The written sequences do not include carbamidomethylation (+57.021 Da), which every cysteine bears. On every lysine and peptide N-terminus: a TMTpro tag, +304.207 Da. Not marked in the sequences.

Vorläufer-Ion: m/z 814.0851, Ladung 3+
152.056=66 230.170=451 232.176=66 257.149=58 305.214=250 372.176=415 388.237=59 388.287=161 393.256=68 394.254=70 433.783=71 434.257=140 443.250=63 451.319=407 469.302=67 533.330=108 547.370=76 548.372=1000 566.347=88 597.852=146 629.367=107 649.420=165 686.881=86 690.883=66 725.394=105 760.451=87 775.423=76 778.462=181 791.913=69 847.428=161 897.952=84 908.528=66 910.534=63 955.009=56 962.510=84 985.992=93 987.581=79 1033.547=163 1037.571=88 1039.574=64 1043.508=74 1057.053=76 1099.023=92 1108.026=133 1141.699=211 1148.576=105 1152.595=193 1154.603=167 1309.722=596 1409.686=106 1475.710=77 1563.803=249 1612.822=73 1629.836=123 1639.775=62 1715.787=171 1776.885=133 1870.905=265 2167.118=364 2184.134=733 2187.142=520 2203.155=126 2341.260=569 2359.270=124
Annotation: 548.372 -> y2 | 1309.722 -> b6 | 451.319 -> y1 | 305.214 -> cleaved tag | 778.462 -> y4 | 649.420 -> y3 | 1033.547 -> y7-H3PO4 | 847.428 -> b10-H3PO4^2 | 597.852 -> b5^2 | 434.257 -> b1 | 533.330 -> b4^2 | 725.394 -> b8-H3PO4^2 | 1148.576 -> y8-H3PO4 | 760.451 -> y4-H2O | 897.952 -> b11-H3PO4^2 | 962.510 -> y6-H3PO4 | 433.783 -> b2^2 | 469.302 -> b3^2 | 690.883 -> b7^2 | 955.009 -> y12-H3PO4^2
Proposed peptides:
1. EKAQEDAS[+79.9663]DETPK: 0.99
PTMs: phosphorylation on S8; Theoretical neutral mass: 2439.2352 Da; Explained intensity: 36%

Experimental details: Sample: Mus musculus. Conditions of this sample: material: chondrocytes; extract: phosphopeptide enriched (Fe-NTA); fraction: 04. Digest: trypsin. The instrument used was Orbitrap Fusion Lumos.